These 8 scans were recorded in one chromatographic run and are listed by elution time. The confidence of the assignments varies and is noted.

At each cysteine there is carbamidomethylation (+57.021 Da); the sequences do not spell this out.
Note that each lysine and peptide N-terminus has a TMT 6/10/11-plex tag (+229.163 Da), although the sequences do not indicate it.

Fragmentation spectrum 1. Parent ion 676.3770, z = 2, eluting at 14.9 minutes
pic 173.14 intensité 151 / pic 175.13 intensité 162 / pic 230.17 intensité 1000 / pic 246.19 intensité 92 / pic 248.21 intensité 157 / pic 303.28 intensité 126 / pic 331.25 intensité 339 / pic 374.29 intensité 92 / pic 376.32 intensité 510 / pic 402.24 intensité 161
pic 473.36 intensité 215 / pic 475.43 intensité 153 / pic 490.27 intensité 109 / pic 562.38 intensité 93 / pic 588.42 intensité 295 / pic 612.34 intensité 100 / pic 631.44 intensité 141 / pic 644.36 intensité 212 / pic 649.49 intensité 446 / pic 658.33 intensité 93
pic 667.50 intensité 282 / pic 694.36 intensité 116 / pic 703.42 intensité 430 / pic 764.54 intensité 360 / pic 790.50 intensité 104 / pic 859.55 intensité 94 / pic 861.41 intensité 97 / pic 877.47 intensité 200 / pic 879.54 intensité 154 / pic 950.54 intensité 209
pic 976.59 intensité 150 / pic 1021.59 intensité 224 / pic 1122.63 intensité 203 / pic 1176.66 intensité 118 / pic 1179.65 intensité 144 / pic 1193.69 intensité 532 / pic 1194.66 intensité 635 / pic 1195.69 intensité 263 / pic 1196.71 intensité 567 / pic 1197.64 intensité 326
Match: TAADDSSVK
Estimated confidence: 99%
Alternatives: none in contention
Bonds covered: 8 of 8 | Protein match: Pre-mRNA-processing factor 19 (PRPF19, Q9UMS4) | Protein's organism: Homo sapiens | Residues the ladder does not order: none
What each peak is:
303.28	a1+
331.25	b1+
374.29	a2+
376.32	y1+
402.24	b2+
473.36	b3+
475.43	y2+
562.38	y3+
588.42	b4+
631.44	y4-H2O+
649.49	y4+
667.50	parent-H2O++
703.42	b5+
764.54	y5+
790.50	b6+
859.55	b7-H2O+
877.47	b7+
879.54	y6+
950.54	y7+
976.59	b8+
1021.59	y8+

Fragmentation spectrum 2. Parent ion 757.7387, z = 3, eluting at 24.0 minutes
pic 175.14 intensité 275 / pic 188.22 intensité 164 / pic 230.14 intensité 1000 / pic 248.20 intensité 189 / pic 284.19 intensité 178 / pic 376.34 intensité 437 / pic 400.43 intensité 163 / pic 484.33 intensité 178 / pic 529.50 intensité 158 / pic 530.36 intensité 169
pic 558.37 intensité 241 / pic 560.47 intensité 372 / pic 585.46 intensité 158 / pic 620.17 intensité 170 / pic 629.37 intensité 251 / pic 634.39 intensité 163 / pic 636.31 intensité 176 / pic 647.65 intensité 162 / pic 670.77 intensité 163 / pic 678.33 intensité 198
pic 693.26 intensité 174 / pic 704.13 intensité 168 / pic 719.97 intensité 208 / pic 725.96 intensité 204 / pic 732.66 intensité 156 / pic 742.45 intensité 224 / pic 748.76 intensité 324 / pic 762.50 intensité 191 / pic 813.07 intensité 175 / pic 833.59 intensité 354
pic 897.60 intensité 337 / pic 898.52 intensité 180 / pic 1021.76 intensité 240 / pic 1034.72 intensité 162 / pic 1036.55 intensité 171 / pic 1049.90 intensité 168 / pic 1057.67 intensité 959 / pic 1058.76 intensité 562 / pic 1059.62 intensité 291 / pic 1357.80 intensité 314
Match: GEAAAERPGEAAVAS[Formyl]SPSK
Estimated confidence: 85%
Alternatives: none in contention
Bonds covered: 8 of 18 | Protein match: Myristoylated alanine-rich C-kinase substrate (MARCKS, P29966) | Protein's organism: Homo sapiens | Residues the ladder does not order: G1-A4, E6-R7, P8-V13, P17-S18
What each peak is:
376.34	y1+
530.36	a4+
558.37	b4+
560.47	y3+
629.37	b5+
647.65	y4+
719.97	b13++
762.50	y5+
813.07	b15++ or y14-H2O++
833.59	y6+
897.60	b7-NH3+
898.52	b7-NH3+ 13C
1057.67	y9-NH3+
1058.76	y9-NH3+ 13C
1357.80	y12+

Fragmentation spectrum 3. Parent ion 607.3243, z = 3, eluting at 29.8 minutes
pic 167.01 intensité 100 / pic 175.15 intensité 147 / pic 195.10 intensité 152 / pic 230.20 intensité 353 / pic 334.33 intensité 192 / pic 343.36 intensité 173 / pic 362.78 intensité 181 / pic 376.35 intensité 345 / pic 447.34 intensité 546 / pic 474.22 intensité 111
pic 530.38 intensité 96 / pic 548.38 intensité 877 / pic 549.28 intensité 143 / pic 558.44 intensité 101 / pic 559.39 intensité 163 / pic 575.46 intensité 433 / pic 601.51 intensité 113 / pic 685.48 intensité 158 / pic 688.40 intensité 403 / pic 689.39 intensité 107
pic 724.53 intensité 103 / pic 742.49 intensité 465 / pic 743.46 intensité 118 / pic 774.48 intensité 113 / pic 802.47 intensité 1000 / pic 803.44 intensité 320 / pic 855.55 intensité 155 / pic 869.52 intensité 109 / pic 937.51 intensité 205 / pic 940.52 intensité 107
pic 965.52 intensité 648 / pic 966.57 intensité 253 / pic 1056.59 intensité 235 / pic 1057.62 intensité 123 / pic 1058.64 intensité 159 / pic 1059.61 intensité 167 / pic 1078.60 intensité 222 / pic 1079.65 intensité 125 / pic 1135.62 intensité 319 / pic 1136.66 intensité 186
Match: ET[Formyl]AENYLGHTAK
Estimated confidence: 85%
Alternatives: none in contention
Bonds covered: 9 of 11 | Protein match: Stress-70 protein, mitochondrial (HSPA9, P38646) | Protein's organism: Homo sapiens | Residues the ladder does not order: E1-A3
What each peak is:
343.36	y4++
376.35	y1+
447.34	y2+
474.22	b6-H2O++
530.38	y3-H2O+
548.38	y3+
549.28	y3+ 13C
559.39	b3+
601.51	parent-H2O+++
685.48	y4+
688.40	b4+
689.39	b4+ 13C
724.53	y5-H2O+
742.49	y5+
743.46	y5+ 13C
774.48	a5+
802.47	b5+
803.44	b5+ 13C
855.55	y6+
965.52	b6+
966.57	b6+ 13C
1078.60	b7+
1079.65	b7+ 13C
1135.62	b8+
1136.66	b8+ 13C

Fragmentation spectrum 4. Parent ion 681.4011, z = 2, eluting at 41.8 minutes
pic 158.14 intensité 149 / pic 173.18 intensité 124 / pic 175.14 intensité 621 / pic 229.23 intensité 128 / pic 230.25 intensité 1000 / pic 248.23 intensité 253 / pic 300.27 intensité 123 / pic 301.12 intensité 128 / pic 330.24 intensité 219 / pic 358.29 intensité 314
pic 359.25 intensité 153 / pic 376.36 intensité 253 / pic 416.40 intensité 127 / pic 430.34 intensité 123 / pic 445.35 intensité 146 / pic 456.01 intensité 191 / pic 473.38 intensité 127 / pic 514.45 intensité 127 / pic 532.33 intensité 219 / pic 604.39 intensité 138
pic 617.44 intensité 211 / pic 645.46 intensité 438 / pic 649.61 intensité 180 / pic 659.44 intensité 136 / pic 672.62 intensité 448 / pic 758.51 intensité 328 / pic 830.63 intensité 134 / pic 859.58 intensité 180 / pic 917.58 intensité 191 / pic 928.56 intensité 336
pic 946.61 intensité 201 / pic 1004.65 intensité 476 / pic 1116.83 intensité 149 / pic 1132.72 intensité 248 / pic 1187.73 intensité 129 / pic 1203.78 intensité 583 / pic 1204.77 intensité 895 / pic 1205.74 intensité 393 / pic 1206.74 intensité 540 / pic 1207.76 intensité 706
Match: QSSLLTSVAAR
Estimated confidence: 99%
Alternatives: none in contention
Bonds covered: 9 of 10 | Protein match: Isoleucine--tRNA ligase, mitochondrial (IARS2, Q9NSE4) | Protein's organism: Homo sapiens | Residues the ladder does not order: V8-A9
What each peak is:
158.14	y1-NH3+
175.14	y1+
229.23	y2-NH3+
300.27	y3-NH3+
330.24	a1+
358.29	b1+
416.40	y4+
445.35	b2+
514.45	b3-H2O+
532.33	b3+
604.39	y6+
617.44	a4+
645.46	b4+
672.62	parent-H2O++
758.51	b5+
830.63	y8+
859.58	b6+
917.58	y9+
928.56	b7-H2O+
946.61	b7+
1004.65	y10+
1116.83	b9+
1187.73	b10+

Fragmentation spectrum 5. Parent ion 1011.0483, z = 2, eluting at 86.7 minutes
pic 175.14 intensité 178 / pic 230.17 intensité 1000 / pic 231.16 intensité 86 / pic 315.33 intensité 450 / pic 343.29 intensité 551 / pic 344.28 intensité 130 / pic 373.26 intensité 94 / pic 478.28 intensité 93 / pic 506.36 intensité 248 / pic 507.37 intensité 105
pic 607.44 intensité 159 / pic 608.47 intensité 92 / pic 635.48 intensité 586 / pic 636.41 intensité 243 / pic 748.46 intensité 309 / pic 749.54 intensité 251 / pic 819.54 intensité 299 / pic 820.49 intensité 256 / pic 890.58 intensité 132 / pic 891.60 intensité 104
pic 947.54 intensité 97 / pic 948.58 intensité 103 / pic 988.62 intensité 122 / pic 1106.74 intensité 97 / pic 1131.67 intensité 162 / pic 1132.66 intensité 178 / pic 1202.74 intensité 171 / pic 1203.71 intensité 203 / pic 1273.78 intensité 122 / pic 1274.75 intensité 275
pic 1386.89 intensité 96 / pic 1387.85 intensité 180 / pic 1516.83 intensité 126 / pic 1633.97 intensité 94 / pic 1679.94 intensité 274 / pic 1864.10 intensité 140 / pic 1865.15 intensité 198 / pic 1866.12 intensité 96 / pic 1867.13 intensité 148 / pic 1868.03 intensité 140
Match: IYELAAGGT[Formyl]AVGTGLNTR
Estimated confidence: 25%
Alternatives: IYELAAGGTAVGT[Formyl]GLNTR (prob. 5%); IYELAAGGTAVGTGLNT[Formyl]R (prob. 5%)
The site of the modification is ambiguous.
What each peak is, assuming the first:
175.14	y1+
315.33	a1+
343.29	b1+
373.26	y3-NH3+
478.28	a2+
506.36	b2+
507.37	b2+ 13C
607.44	a3+
635.48	b3+
636.41	b3+ 13C
748.46	b4+
819.54	b5+
890.58	b6+
947.54	b7+
1131.67	y12+
1202.74	y13+
1273.78	y14+
1386.89	y15+

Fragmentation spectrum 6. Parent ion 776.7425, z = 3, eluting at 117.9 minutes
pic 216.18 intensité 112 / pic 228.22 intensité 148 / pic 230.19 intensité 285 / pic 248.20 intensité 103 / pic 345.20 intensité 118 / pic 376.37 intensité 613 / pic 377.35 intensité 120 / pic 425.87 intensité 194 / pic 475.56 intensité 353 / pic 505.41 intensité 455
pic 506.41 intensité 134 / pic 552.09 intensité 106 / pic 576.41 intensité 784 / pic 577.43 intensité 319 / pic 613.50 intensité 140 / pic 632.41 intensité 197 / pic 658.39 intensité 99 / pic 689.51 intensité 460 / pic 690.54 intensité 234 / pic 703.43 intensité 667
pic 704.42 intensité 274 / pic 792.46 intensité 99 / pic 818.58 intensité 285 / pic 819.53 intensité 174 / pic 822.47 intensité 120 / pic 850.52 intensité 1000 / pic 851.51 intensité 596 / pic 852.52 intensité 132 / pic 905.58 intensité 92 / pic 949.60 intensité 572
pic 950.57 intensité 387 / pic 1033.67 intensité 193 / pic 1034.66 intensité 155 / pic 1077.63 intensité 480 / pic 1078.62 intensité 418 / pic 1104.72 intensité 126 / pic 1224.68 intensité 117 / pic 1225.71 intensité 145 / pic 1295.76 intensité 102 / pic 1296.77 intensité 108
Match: S[Formyl]TGEAFVQFASQEIAEK
Estimated confidence: 60%
Alternatives: ST[Formyl]GEAFVQFASQEIAEK (prob. 25%)
The site of the modification is ambiguous.
What each peak is, assuming the first:
345.20	b1+
376.37	y1+
377.35	y1+ 13C
425.87	b6++
505.41	y2+
506.41	y2+ 13C
576.41	y3+
577.43	y3+ 13C
632.41	b4+
689.51	y4+
703.43	b5+
704.42	b5+ 13C
818.58	y5+
819.53	y5+ 13C
822.47	a6+
850.52	b6+
851.51	b6+ 13C
949.60	b7+
950.57	b7+ 13C
1033.67	y7+
1034.66	y7+ 13C
1077.63	b8+
1078.62	b8+ 13C
1104.72	y8+
1224.68	b9+
1295.76	b10+

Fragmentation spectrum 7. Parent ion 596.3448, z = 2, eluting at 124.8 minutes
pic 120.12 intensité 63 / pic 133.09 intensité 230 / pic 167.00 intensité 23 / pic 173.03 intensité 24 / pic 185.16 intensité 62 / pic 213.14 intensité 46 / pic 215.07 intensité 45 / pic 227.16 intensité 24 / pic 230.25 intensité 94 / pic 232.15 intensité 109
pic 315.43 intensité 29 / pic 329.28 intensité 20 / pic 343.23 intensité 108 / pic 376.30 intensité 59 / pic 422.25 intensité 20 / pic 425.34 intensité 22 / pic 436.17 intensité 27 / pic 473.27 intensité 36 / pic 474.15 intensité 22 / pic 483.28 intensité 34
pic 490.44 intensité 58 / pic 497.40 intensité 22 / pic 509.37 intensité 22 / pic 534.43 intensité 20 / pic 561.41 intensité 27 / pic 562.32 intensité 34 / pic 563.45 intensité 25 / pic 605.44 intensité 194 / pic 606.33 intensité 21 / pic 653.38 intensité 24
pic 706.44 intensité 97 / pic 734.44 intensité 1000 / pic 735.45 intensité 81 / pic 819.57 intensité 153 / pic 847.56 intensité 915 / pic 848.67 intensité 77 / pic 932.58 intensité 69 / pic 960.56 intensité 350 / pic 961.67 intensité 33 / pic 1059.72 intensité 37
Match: IFDEILVN
Estimated confidence: 99%
Alternatives: none in contention
Bonds covered: 7 of 7 | Residues the ladder does not order: none
What each peak is:
120.12	imm. F
133.09	y1+
215.07	y2-NH3+
232.15	y2+
315.43	a1+
343.23	b1+
490.44	b2+
605.44	b3+
606.33	b3+ 13C
706.44	a4+
734.44	b4+
735.45	b4+ 13C
819.57	a5+
847.56	b5+
848.67	b5+ 13C
932.58	a6+
960.56	b6+
961.67	b6+ 13C
1059.72	b7+

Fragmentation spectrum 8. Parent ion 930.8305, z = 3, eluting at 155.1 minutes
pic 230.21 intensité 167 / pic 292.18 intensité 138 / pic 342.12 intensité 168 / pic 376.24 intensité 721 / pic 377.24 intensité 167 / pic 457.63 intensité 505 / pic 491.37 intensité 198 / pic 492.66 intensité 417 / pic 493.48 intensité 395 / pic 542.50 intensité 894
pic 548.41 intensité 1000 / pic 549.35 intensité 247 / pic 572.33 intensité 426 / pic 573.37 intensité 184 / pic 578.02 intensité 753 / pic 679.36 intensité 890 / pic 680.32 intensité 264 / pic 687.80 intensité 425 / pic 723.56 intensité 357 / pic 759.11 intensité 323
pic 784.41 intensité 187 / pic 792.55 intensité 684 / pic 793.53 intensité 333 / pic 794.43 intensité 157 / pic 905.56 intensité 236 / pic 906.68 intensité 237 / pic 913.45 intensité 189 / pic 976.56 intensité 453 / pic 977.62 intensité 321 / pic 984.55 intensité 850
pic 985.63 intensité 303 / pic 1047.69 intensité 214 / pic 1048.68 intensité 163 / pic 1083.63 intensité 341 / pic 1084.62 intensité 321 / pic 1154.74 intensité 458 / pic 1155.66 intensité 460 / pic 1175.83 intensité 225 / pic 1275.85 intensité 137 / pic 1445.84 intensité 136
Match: S[Formyl]INPDEAVAYGAAVQAAILMGDK
Estimated confidence: 85%
Alternatives: none in contention
Bonds covered: 18 of 22 | Residues the ladder does not order: S1-N3, P4-D5, Y10-G11
What each peak is:
376.24	y1+
377.24	y1+ 13C
491.37	y2+
542.50	b8++
548.41	y3+
549.35	y3+ 13C
572.33	b3+
573.37	b3+ 13C
578.02	b9++
679.36	y4+
680.32	y4+ 13C
687.80	b11++
723.56	b12++
759.11	b13++
784.41	b5+
792.55	y5+
793.53	y5+ 13C
905.56	y6+
913.45	b6+
976.56	y7+
977.62	y7+ 13C
984.55	b7+
985.63	b7+ 13C
1047.69	y8+
1048.68	y8+ 13C
1083.63	b8+
1154.74	b9+
1175.83	y9+
1445.84	b12+

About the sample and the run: Biological source: Homo sapiens. Digestion of the proteins employed trypsin. Fragment spectra were generated by HCD and measured on Orbitrap Fusion. The fragment scans are low resolution (about ±0.5 m/z).